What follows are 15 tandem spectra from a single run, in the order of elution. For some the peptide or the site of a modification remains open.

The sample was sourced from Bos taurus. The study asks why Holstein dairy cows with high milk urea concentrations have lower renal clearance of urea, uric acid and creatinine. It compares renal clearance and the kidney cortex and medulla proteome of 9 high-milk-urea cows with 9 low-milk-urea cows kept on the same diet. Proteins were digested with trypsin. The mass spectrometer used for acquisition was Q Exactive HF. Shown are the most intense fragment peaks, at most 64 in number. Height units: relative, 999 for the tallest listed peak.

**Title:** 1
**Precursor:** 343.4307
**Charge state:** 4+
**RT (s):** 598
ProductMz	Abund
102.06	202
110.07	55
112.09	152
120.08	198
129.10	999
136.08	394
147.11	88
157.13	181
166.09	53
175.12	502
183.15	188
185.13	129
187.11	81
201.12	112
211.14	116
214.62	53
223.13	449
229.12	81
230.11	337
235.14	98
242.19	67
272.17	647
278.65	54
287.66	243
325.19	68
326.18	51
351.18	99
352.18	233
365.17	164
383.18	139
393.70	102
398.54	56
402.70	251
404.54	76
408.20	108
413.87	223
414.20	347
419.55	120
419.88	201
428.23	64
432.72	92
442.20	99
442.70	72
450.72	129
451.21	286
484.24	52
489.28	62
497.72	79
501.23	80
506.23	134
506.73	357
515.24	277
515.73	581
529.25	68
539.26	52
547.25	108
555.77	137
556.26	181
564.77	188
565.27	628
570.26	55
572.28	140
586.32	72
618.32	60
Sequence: IKVEN(-nh3)TEENRR 75% or something else 25%
Explained peaks:
102.06: imm E
112.09: imm R-NH3
175.12: y1
214.62: y3-NH3++
223.13: y3++
242.19: b2
278.65: y4-H2O++
287.66: y4++
352.18: y5++
393.70: y6-H2O++
402.70: y6++
419.88: y10+++
428.23: y3-NH3
442.20: y7-H2O++
442.70: y7-NH3++
451.21: y7++
506.73: y8-H2O++
515.73: y8++
556.26: y9-H2O++
565.27: y9++

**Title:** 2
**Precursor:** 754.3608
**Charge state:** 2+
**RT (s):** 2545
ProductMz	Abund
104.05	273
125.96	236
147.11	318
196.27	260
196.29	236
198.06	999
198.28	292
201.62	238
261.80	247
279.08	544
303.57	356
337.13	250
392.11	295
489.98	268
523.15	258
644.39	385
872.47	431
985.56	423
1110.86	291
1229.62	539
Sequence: MM(ox)DEINNPSLTVK 55% or M(ox)MDEINNPSLTVK 35%
The site of the modification is ambiguous.
Explained peaks (top candidate):
104.05: imm M
147.11: y1
279.08: b2
392.11: internal M(ox)DE
523.15: b4
644.39: y6
872.47: y8
985.56: y9
1229.62: y11

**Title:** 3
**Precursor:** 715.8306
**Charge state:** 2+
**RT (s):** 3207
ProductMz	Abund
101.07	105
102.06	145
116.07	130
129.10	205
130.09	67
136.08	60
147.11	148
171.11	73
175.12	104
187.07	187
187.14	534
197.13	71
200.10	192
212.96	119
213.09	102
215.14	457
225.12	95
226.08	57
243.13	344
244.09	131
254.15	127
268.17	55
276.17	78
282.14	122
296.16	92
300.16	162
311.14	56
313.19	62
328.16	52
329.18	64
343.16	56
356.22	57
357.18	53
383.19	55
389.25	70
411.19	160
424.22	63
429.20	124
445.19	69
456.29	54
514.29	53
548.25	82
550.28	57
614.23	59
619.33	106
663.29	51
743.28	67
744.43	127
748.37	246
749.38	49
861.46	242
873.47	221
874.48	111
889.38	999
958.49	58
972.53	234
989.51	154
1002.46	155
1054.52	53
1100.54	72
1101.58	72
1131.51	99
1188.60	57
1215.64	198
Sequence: EGLELPEDE(me)EEK 30% or EGLELPEDEE(me)EK 30% or EGLELPEDEEE(me)K 30%
The site of the modification is ambiguous.
Explained peaks (top candidate):
102.06: a1
129.10: y1-H2O
130.09: y1-NH3
147.11: y1
187.07: b2
282.14: b3-H2O
300.16: b3
356.22: internal LEL
411.19: b4-H2O
429.20: b4
445.19: y7++
548.25: y4
614.23: internal PEDE(me)E
663.29: y5
889.38: y7
1002.46: y8
1131.51: y9

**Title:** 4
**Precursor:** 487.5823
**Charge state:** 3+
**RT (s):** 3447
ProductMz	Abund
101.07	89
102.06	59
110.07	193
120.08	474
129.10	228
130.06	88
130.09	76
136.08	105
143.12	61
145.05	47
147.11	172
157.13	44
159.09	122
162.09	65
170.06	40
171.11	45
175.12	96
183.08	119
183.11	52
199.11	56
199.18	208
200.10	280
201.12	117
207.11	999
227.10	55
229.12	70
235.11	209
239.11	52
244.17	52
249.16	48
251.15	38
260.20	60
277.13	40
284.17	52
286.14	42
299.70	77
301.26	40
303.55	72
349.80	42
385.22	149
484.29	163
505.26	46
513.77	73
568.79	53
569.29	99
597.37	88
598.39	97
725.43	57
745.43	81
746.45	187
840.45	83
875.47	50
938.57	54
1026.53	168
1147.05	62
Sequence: SFAQWDQLVTHK via the M+1 peak 99%
Elemental formula: C67H98N18O19
Theoretical neutral mass: 1458.7256 Da
Intensity explained: 65%
Explained peaks:
101.07: imm Q
110.07: imm H
120.08: imm F
129.10: y1-H2O
130.09: y1-NH3
147.11: y1
159.09: imm W
183.11: internal VT-H2O
200.10: internal AQ
201.12: internal VT
207.11: a2
235.11: b2
239.11: internal TH
284.17: y2
385.22: y3
484.29: y4
505.26: y8-NH3++
513.77: y8++
568.79: y9-H2O++
569.29: y9-NH3++
597.37: y5
725.43: y6
840.45: y7
1026.53: y8

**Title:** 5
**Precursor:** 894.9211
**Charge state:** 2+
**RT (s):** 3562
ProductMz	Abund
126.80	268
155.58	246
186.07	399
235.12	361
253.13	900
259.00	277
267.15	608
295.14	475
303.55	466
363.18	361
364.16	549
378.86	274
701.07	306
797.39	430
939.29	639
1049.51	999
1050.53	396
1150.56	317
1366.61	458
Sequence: FFQSETPAGSWAVQPH 90%
Elemental formula: C83H113N21O24
Theoretical neutral mass: 1787.8267 Da
Intensity explained: 58%
Explained peaks:
235.12: y2-H2O
253.13: y2
267.15: a2
295.14: b2
363.18: y3-H2O
364.16: y3-NH3
1049.51: y10
1150.56: y11
1366.61: y13

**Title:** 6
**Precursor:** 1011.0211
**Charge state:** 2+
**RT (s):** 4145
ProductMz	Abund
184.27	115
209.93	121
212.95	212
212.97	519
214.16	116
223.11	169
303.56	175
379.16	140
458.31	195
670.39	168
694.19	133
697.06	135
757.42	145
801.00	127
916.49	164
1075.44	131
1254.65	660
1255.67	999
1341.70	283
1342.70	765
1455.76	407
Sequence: SVSYQLSPLESASPDALVR via the M+2 peak 75% or SVSYQ(deam)LSPLESASPDALVR via the M+1 peak 15%
Deamidation and a 13C precursor both add about 1 Da.
Explained peaks (top candidate):
379.16: internal SYQ
458.31: y4
670.39: y6
757.42: y7
1254.65: y12
1341.70: y13
1342.70: y13 M+1

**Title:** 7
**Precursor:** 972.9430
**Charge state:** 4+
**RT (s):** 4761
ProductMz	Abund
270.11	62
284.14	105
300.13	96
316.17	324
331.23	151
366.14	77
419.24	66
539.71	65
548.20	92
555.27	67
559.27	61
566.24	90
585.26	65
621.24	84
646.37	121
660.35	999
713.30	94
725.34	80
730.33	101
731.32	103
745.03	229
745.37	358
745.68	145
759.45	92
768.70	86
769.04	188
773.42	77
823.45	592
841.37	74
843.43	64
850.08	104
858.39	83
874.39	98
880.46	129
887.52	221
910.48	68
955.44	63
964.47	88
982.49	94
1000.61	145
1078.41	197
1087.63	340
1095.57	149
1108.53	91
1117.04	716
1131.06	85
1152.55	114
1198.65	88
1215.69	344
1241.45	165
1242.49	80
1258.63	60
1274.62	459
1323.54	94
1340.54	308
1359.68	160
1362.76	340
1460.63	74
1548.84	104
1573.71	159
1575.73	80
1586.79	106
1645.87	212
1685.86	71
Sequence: DNKDGSC(pam)SAEYVPFAPGDYDVNITYGGAHIPGSPFR via the M+1 peak 90%
Elemental formula: C172H247N45O57S
Theoretical neutral mass: 3886.7533 Da
Intensity explained: 52%
Explained peaks:
270.11: internal PGD
300.13: b6-H2O++
316.17: internal PFA
419.24: y3
539.71: b10++
548.20: internal PGDYD
585.26: internal PFAPGD
621.24: b11++
660.35: y6
745.03: y21+++
768.70: y22+++
769.04: y22+++ M+1
773.42: y7
843.43: y16++
850.08: y24+++
910.48: y8
982.49: y18++
1078.41: b10
1095.57: y11
1108.53: y21-NH3++
1117.04: y21++
1152.55: y22++
1241.45: b11
1258.63: y12
1274.62: y24++
1323.54: b12-NH3
1340.54: b12
1359.68: y13
1586.79: y15
1685.86: y16

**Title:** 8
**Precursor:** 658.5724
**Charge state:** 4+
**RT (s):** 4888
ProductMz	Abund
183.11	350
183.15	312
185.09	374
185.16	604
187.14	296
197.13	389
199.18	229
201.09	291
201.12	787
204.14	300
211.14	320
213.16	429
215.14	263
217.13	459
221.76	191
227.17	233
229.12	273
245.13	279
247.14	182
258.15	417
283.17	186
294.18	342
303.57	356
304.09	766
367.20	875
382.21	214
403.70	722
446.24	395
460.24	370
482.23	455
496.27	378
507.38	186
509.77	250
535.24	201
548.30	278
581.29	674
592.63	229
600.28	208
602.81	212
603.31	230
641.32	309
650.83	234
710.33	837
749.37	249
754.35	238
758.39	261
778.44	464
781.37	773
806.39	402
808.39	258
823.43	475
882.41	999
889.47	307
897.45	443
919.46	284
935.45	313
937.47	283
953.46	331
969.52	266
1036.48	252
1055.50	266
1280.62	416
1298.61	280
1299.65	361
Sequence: GMDLSGIYPPVTTPFTATAEVDYGK via the M+1 peak 90%
Elemental formula: C119H180N26O39S
Theoretical neutral mass: 2629.2622 Da
Intensity explained: 37%
Explained peaks:
204.14: y2
258.15: internal LSG
294.18: internal PPV
304.09: b3
367.20: y3
482.23: y4
496.27: internal PPVTT
581.29: y5
710.33: y6
781.37: y7
882.41: y8
897.45: y17++
935.45: y9-H2O
953.46: y9
1036.48: y10-H2O
1280.62: y12-H2O
1298.61: y12

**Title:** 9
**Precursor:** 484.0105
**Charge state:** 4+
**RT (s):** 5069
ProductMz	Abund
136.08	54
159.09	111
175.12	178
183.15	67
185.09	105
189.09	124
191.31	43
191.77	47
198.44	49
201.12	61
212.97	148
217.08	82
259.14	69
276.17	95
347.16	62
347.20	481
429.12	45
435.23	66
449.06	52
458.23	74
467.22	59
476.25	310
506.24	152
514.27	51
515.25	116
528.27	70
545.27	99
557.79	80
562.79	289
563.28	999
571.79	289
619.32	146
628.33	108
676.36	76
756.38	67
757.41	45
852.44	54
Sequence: LPSPSHHLWSLLSEATR via the M+2 peak 99%
Elemental formula: C87H135N25O25
Theoretical neutral mass: 1930.0061 Da
Intensity explained: 79%
Explained peaks:
159.09: imm W
175.12: y1
183.15: a2
185.09: internal PS
189.09: internal SE-CO
201.12: internal SL
217.08: internal SE
259.14: y2-NH3
276.17: y2
347.20: y3
435.23: b8++
458.23: y4-H2O
476.25: y4
528.27: b9++
545.27: y5-H2O
562.79: b10-H2O++
563.28: y5
571.79: b10++
619.32: b6
628.33: b11++
676.36: y6
756.38: b7

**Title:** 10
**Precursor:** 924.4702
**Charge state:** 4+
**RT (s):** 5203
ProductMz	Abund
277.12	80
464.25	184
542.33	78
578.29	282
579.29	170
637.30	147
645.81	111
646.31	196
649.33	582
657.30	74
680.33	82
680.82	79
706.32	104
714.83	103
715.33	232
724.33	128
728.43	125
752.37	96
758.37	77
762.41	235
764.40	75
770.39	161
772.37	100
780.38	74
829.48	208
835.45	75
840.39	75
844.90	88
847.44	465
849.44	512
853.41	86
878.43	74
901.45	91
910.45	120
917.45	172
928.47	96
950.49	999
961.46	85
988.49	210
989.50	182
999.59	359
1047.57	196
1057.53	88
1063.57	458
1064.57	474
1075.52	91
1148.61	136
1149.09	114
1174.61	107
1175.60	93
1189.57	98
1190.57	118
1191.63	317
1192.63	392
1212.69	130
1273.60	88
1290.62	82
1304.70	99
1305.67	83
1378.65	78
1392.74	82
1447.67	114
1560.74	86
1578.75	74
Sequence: SNEGKIEGLTDEFEELEFLSTINVGLTSVANLPK via the M+1 peak 55% or SNEGKIEGLTDEFEELEFLSTIN(deam)VGLTSVANLPK 5% or something else 40%
Deamidation and a 13C precursor both add about 1 Da.
Explained peaks (top candidate):
542.33: y5
637.30: b12++
728.43: y7
758.37: b7
829.48: y8
910.45: b9-H2O
928.47: b9
999.59: y10
1064.57: y20-NH3++
1212.69: y12
1273.60: b12

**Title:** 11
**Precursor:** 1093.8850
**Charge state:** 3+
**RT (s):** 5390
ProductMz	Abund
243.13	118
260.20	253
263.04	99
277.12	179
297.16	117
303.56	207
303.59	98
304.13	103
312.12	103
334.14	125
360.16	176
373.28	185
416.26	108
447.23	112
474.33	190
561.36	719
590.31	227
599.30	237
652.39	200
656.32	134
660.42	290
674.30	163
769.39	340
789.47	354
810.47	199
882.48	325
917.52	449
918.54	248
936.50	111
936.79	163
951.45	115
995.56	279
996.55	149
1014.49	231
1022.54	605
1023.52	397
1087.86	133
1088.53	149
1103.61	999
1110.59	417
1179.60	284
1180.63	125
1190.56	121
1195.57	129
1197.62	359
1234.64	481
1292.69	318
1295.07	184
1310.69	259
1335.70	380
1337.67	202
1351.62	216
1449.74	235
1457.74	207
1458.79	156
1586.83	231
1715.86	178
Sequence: NVTFHGILLDSLFEENNTMWQEVSTLLK via the M+1 peak 98%
Elemental formula: C148H228N36O46S
Theoretical neutral mass: 3277.6329 Da
Intensity explained: 65%
Explained peaks:
260.20: y2
277.12: internal FE
297.16: b3-H2O
373.28: y3
474.33: y4
561.36: y5
590.31: b11-H2O++
599.30: b5
656.32: b6
660.42: y6
769.39: b7
789.47: y7
882.48: b8
917.52: y8
995.56: b9
1014.49: b18-NH3++
1087.86: prec-NH3+++
1088.53: b19++
1103.61: y9
1110.59: b10
1179.60: b11-H2O
1190.56: y20-NH3++
1197.62: b11
1234.64: y10
1292.69: b12-H2O
1310.69: b12
1335.70: y11
1449.74: y12
1586.83: b14
1715.86: b15

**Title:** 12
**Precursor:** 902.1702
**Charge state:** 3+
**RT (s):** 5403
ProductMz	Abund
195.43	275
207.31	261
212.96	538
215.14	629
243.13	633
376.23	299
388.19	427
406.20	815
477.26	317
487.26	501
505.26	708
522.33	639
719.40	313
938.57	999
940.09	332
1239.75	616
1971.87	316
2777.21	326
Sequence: EIYVITPETFSAISTIGFLVYIVK via the M+1 peak 90%
Elemental formula: C131H203N25O36
Theoretical neutral mass: 2702.4823 Da
Intensity explained: 74%
Explained peaks:
215.14: a2
243.13: b2
376.23: internal IYV
388.19: b3-H2O
406.20: b3
487.26: b4-H2O
505.26: b4
522.33: y4
719.40: b6
938.57: y8
1239.75: y11

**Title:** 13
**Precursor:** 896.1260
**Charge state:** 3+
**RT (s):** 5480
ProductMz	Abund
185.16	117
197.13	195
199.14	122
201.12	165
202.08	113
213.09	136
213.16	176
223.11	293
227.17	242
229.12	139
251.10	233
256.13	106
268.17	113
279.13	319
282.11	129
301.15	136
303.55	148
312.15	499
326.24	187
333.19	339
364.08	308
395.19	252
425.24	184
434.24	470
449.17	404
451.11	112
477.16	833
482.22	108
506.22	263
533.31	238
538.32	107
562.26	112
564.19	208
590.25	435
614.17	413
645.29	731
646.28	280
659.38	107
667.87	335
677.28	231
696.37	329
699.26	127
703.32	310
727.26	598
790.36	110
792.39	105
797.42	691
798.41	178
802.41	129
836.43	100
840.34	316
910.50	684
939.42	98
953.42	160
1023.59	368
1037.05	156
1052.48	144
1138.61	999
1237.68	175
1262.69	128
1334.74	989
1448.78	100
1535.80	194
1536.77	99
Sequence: YSPDC(triox)IIIVVSNPVDILTYVTWK 85% or something else 15%
Elemental formula: C124H192N26O38S
Theoretical neutral mass: 2685.3612 Da
Intensity explained: 71%
Explained peaks:
185.16: internal IV-CO
197.13: internal PV
199.14: internal VV
201.12: internal VT
202.08: internal SN
213.09: internal PD
213.16: internal IV
223.11: a2
227.17: internal II
229.12: internal DI
251.10: b2
301.15: internal VSN
312.15: internal PVD
326.24: internal IIV
333.19: y2
364.08: internal PDC(triox)
425.24: internal PVDI
434.24: y3
451.11: internal SPDC(triox)
477.16: internal PDC(triox)I
533.31: y4
538.32: internal PVDIL
590.25: internal PDC(triox)II
614.17: b5
667.87: y11++
696.37: y5
699.26: a6
727.26: b6
797.42: y6
840.34: b7
910.50: y7
953.42: b8
1023.59: y8
1138.61: y9
1237.68: y10
1334.74: y11
1448.78: y12
1535.80: y13

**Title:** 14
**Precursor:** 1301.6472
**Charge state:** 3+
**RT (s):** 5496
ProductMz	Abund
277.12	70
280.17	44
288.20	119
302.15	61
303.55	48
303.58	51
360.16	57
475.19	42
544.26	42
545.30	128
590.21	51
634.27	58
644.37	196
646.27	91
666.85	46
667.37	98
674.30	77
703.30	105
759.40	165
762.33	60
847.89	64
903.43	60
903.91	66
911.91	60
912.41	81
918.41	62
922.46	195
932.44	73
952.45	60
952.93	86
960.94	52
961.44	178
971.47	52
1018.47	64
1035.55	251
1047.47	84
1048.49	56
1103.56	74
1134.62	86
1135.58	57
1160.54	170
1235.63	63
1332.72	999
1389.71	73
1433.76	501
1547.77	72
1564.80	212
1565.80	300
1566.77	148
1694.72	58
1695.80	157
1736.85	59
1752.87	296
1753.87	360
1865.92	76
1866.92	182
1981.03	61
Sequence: DLMDDLKSELSGNFEQVILGMMTPTVLYDVQELR via the M+3 peak 99%
Elemental formula: C170H275N41O57S3
Theoretical neutral mass: 3898.9043 Da
Intensity explained: 76%
Explained peaks:
277.12: internal FE
288.20: y2
302.15: internal LGM
360.16: b3
475.19: b4
545.30: y4
590.21: b5
644.37: y5
666.85: y11++
703.30: b6
759.40: y6
847.89: b15++
911.91: b16++
912.41: b16++ M+1
918.41: b8
922.46: y7
952.45: b17-H2O++
952.93: b17-NH3++
961.44: b17++
1035.55: y8
1047.47: b9
1134.62: y9
1160.54: b10
1332.72: y11
1433.76: y12
1547.77: y13-NH3
1564.80: y13
1565.80: y13 M+1
1752.87: y15
1753.87: y15 M+1
1865.92: y16
1866.92: y16 M+1

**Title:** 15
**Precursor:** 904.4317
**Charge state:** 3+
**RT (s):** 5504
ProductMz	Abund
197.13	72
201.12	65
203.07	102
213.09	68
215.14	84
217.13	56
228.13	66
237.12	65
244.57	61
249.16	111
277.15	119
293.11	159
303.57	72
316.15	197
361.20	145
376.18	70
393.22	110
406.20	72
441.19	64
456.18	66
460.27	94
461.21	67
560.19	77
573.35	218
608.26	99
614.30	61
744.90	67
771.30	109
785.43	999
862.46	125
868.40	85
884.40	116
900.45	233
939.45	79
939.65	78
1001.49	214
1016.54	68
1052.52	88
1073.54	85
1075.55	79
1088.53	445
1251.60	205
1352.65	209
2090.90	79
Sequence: SDLYEYIVDFLTYSTDPDLVWR via the M+1 peak 99%
Elemental formula: C127H180N26O40
Theoretical neutral mass: 2709.2850 Da
Intensity explained: 74%
Explained peaks:
197.13: internal LT-H2O
203.07: b2
213.09: internal DP
215.14: internal LT
249.16: internal LY-CO
277.15: internal LY
293.11: internal YE
316.15: b3
361.20: y2
376.18: internal DFL
393.22: y6++
406.20: internal LYE
456.18: internal YEY
460.27: y3
461.21: b4-H2O
573.35: y4
608.26: b5
785.43: y6
884.40: b7
900.45: y7
1001.49: y8
1088.53: y9
1251.60: y10
1352.65: y11